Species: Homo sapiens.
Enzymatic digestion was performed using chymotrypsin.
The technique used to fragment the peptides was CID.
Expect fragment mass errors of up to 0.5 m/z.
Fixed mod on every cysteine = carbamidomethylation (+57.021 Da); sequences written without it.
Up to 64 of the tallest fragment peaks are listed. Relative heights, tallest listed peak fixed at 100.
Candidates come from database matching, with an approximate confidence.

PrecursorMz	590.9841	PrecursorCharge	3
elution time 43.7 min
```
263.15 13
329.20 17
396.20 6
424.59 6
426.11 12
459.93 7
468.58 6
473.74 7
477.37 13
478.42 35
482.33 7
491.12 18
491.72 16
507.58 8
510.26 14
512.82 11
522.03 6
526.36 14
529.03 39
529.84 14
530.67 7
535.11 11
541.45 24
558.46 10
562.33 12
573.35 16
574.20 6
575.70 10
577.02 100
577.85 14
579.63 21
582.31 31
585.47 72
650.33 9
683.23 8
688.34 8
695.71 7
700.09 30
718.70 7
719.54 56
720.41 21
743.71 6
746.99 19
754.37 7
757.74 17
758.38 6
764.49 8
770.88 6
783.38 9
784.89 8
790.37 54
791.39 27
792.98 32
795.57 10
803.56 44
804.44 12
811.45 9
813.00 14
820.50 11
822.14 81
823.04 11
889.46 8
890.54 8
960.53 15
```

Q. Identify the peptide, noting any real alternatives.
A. KEDVGPGKAVPREELF
Match confidence: 99%
Alternative assignments: none found

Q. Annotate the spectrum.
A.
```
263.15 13 ?
329.20 17 ?
396.20 6 ?
424.59 6 ?
426.11 12 ?
459.93 7 ?
468.58 6 ?
473.74 7 ?
477.37 13 ?
478.42 35 ?
482.33 7 b10-H2O^2
491.12 18 b10^2
491.72 16 ?
507.58 8 ?
510.26 14 ?
512.82 11 ?
522.03 6 ?
526.36 14 ?
529.03 39 b5
529.84 14 b5 iso1
530.67 7 ?
535.11 11 ?
541.45 24 ?
558.46 10 ?
562.33 12 ?
573.35 16 y10^2
574.20 6 ?
575.70 10 ?
577.02 100 ?
577.85 14 ?
579.63 21 ?
582.31 31 ?
585.47 72 ?
650.33 9 y12^2
683.23 8 b7
688.34 8 ?
695.71 7 ?
700.09 30 y13^2
718.70 7 ?
719.54 56 ?
720.41 21 ?
743.71 6 ?
746.99 19 b14^2
754.37 7 ?
757.74 17 y14^2
758.38 6 ?
764.49 8 ?
770.88 6 ?
783.38 9 ?
784.89 8 ?
790.37 54 y6
791.39 27 y6 iso1
792.98 32 ?
795.57 10 ?
803.56 44 b15^2
804.44 12 ?
811.45 9 b8
813.00 14 ?
820.50 11 ?
822.14 81 y15^2
823.04 11 ?
889.46 8 y7
890.54 8 ?
960.53 15 y8
```

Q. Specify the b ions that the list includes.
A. b5, b7, b8, b10, b14 and b15.